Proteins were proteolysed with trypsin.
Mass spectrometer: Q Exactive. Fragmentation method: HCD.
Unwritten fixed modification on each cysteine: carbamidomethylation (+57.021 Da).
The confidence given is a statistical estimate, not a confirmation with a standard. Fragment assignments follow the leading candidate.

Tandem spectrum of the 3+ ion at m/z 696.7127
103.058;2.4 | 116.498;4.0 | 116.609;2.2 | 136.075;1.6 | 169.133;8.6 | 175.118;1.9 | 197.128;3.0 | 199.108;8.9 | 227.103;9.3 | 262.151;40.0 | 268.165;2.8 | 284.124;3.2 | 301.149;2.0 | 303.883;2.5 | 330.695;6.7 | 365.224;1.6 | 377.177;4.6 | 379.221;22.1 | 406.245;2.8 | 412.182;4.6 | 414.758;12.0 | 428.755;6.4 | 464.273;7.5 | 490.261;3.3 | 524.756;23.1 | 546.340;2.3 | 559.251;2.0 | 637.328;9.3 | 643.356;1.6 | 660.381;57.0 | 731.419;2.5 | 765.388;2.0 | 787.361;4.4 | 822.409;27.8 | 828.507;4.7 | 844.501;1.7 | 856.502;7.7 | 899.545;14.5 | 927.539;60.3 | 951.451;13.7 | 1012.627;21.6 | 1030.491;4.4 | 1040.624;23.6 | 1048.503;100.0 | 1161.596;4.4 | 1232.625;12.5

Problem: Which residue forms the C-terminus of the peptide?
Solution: Arginine (R)

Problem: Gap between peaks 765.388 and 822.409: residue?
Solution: Peak-to-peak difference 57.021; matches glycine (G), residue mass 57.021.

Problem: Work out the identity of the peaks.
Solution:
136.075 Y immonium
169.133 internal-PV-CO
175.118 y1
197.128 internal-PV
199.108 internal-PE-CO
227.103 internal-PE
262.151 y2
268.165 internal-PVA
284.124 internal-PEG
330.695 b5^2+
377.177 y3
379.221 b6^2+
412.182 internal-PEGQ
428.755 b7^2+
464.273 b8^2+
490.261 y4
524.756 y9^2+
546.340 b4
559.251 internal-PEGQF
637.328 y5
643.356 b5-NH3
660.381 b5
765.388 y6
822.409 y7
828.507 a7
856.502 b7
899.545 a8
927.539 b8
951.451 y8
1012.627 a9
1030.491 y9-H2O
1040.624 b9
1048.503 y9
1161.596 y10
1232.625 y11

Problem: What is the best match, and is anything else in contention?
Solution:
* YRILNPVAIPEGQFIDSR - secure, 99%

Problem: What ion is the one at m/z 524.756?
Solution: It is y9^2+ at m/z 524.756: the last 9 residues (PEGQFIDSR), charge 2+.

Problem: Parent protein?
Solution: Myosin-6 (MYH6, P13533), residues 724 to 741.